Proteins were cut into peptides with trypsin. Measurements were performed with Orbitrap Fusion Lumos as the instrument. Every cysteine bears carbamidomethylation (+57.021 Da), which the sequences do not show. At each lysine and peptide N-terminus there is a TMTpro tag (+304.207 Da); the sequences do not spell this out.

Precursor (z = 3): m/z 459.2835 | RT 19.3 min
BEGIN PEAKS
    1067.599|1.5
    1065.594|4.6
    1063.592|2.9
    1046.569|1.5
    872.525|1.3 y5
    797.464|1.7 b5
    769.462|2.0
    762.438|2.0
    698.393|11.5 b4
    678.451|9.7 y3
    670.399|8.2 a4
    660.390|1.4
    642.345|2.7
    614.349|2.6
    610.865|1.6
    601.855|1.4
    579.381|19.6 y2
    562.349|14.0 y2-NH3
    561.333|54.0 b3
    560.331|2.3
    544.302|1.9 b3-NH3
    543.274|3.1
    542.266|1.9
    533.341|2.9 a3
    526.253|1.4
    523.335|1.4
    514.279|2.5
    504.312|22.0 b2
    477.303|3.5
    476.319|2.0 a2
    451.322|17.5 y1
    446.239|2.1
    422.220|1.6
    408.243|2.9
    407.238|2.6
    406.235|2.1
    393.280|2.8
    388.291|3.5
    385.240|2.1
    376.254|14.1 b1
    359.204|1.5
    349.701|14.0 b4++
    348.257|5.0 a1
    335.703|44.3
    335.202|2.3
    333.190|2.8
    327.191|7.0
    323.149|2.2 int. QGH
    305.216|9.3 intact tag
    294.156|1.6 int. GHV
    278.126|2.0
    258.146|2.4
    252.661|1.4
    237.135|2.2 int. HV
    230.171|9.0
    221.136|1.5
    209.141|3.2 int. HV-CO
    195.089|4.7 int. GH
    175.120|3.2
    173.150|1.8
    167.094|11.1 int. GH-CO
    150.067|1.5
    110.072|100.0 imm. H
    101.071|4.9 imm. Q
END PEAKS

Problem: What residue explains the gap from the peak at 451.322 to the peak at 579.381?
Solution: A residue mass of 128.059, that of glutamine (Q), matches the observed gap of 128.059.

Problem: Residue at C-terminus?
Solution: That is lysine (K).

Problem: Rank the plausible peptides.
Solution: AQGHVQK (confidence 0.99)

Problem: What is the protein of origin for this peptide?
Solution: NADH dehydrogenase (Ubiquinone) flavoprotein 3 (Ndufv3, Q91WP8), residues 141 to 147.

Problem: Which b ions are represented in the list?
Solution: b1, b2, b3, b4 and b5.

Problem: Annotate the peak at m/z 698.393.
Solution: Peak at m/z 698.393, assigned b4: the first 4 residues (AQGH), charge 1+.

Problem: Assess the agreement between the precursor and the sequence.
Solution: With a calculated m/z of 459.2816, the error comes to +4.2 ppm.